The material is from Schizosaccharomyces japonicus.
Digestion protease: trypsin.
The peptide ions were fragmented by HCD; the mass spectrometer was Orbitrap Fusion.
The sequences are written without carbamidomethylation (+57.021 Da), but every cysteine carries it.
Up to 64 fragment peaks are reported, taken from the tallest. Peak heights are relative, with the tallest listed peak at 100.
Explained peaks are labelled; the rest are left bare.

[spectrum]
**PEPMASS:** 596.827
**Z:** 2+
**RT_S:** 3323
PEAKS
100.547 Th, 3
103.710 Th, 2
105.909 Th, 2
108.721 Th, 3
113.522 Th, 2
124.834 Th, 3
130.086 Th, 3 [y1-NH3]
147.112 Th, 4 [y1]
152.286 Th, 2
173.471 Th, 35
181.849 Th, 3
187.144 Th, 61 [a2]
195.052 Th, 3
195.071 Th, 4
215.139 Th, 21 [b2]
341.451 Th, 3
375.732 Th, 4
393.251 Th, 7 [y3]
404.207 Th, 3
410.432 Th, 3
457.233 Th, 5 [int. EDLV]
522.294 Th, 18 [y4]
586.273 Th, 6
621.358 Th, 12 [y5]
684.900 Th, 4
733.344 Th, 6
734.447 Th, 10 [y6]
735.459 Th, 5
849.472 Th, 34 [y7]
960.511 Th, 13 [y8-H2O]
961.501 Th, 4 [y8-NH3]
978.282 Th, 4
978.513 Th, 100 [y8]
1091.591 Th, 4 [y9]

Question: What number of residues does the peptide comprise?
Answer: 10 residues in total.

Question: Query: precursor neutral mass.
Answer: 1191.639 Da, i.e. (m/z − 1.00728) × 2.

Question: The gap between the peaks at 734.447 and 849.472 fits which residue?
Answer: The spacing of 115.025 matches aspartate (D), whose residue mass is 115.027.

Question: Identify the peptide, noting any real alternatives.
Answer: TLEDLVEFVK, probability 99%

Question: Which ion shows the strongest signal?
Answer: m/z 978.513: y8, the last 8 residues (EDLVEFVK), charge 1+.

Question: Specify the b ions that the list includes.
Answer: b2.